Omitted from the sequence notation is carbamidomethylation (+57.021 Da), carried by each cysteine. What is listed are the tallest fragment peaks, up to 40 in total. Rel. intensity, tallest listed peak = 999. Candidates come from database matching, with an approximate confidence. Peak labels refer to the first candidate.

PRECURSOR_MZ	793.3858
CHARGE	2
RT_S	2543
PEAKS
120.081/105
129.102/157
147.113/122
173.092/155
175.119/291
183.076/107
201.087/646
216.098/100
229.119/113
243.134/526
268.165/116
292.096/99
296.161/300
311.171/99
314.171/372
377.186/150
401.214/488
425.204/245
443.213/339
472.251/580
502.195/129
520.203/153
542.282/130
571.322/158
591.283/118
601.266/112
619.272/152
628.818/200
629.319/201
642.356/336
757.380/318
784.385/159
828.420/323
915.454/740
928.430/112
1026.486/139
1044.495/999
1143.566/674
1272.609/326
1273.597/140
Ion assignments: y1 at 175.119; y3 at 401.214; y4 at 472.251; y5 at 571.322; y6 at 642.356; y7 at 757.380; y8 at 828.420; y9 at 915.454; y10 at 1044.495; y11 at 1143.566; y12 at 1272.609; b2 at 201.087; b3 at 314.171; b4 at 443.213; b5 at 542.282; y10-H2O at 1026.486; b2-H2O at 183.076; b3-H2O at 296.161; b4-H2O at 425.204; a2 at 173.092; parent-H2O 2+ at 784.385; internal-EV at 229.119; internal-LE at 243.134; internal-VAP at 268.165
Likeliest peptide: EALEVESADAVAPER
Confidence: 0.99
Runners-up: nothing close
Chemical formula: C66H108N18O27
Calculated mass: 1584.7631 Da
Error: -3.8 ppm
Bonds covered: 12 of 14
Organism: Myxococcus xanthus
Observed mass: 1584.757 Da
Stretches of unproven order: E1-A2, P13-E14

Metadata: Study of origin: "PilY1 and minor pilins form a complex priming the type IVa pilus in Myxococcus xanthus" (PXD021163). Sample: Myxococcus xanthus DK 1622. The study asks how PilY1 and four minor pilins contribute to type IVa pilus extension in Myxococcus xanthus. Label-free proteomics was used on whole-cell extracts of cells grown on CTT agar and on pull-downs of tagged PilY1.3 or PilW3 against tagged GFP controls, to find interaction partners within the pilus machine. Recorded for this sample: strain: DK1622 derivative. Digestion of the proteins employed trypsin. Source instrument: Q Exactive.